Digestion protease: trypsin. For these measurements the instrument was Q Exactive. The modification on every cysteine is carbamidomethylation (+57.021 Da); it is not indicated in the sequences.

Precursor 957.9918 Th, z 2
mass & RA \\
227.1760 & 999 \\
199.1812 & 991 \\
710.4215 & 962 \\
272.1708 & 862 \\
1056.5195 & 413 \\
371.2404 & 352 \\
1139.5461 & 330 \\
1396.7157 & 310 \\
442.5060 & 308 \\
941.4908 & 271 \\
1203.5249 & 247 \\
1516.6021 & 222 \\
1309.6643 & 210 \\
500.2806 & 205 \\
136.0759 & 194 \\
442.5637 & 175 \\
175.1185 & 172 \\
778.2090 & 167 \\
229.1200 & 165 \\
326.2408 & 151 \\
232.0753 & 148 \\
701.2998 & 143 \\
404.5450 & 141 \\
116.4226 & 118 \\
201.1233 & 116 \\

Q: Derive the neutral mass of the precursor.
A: It comes to 1913.969 Da, via (m/z − 1.00728) × 2.

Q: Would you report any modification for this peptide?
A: Yes, oxidation on M8.

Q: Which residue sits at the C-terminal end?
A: Arginine (R).

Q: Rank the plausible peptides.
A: LIVESGLM[+15.9949]DCAPIEVPR
Certainty: 99%
Runners-up: -

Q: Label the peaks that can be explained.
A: 227.18 -> b2, 199.18 -> a2, 710.42 -> y6, 272.17 -> y2, 1056.52 -> y9, 371.24 -> y3, 1139.55 -> y10-CH4SO, 941.49 -> y8, 1309.66 -> y12-CH4SO, 500.28 -> y4, 175.12 -> y1, 229.12 -> internal VE, 326.24 -> b3, 232.08 -> internal CA, 201.12 -> internal VE-CO

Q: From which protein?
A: Glutaconate CoA-transferase subunit B (HMPREF9195_01432, A0AA87TER8, Treponema medium), residues 51 to 67.